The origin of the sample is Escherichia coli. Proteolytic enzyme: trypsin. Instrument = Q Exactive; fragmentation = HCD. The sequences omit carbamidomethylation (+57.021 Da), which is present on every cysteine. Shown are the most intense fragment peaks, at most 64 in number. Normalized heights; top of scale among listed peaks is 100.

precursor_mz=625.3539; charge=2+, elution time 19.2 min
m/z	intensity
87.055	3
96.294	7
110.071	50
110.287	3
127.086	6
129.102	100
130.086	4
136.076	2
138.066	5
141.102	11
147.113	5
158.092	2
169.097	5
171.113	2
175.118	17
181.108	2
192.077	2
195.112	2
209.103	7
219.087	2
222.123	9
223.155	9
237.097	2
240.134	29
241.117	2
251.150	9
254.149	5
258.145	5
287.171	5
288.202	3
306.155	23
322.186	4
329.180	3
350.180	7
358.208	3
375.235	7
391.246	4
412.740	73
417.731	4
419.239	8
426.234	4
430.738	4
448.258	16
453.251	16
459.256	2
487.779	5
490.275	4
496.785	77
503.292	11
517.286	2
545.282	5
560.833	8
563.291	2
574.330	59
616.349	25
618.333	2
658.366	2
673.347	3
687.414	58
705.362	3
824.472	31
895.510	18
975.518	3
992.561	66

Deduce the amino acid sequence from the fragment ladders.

Charge 2+ and m/z 625.3539 put the neutral mass of the precursor at 1248.693 Da.

From the C-terminus, the y series, with water plus one proton (19.018) as its origin:
y1 175.118: +156.100 = R
y2 288.202: +113.084 = L/I
y3 375.235: +87.033 = S
y4 503.292: +128.057 = Q
y5 574.330: +71.038 = A
y6 687.414: +113.084 = L/I
y7 824.472: +137.058 = H
y8 895.510: +71.038 = A
y9 992.561: +97.051 = P
Subtracting the last y ion from MH+: 257.14 = maybe E + K, or R + T; order not shown

b series from the N-terminal end, starting value H+ (1.007):
b2 258.145: +257.138 = maybe E + K, or R + T; order not shown
b4 426.234: +168.089 = maybe A + P; order not shown
b5 563.291: +137.057 = H

These steps get as far as <gap 257.138>PAHLAQSLR, leaving the gaps open. L stands for leucine or isoleucine, which have the same mass.

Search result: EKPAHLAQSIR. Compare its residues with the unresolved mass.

257.138: EK, 257.138 by calculation
The whole peptide comes to 1248.694 Da, against 1248.693 measured.

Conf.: high, 99%
Labelled peaks: [(110.071, "immonium H"), (141.102, "int PA-CO"), (158.092, "y1-NH3"), (169.097, "int PA"), (175.118, "y1"), (181.108, "int AH-CO"), (209.103, "int AH"), (223.155, "int HL-CO"), (240.134, "b2-H2O"), (241.117, "b2-NH3"), (251.150, "int HL"), (258.145, "b2"), (288.202, "y2"), (306.155, "int PAH"), (322.186, "int AHL"), (329.180, "int QSI"), (358.208, "y3-NH3"), (375.235, "y3"), (412.740, "y7^2+"), (419.239, "int PAHL"), (426.234, "b4"), (448.258, "y8^2+"), (487.779, "y9-H2O^2+"), (490.275, "int PAHLA"), (496.785, "y9^2+"), (503.292, "y4"), (545.282, "b5-H2O"), (560.833, "y10^2+"), (563.291, "b5"), (574.330, "y5"), (616.349, "p-H2O^2+"), (618.333, "int PAHLAQ"), (658.366, "b6-H2O"), (687.414, "y6"), (824.472, "y7"), (895.510, "y8"), (992.561, "y9")]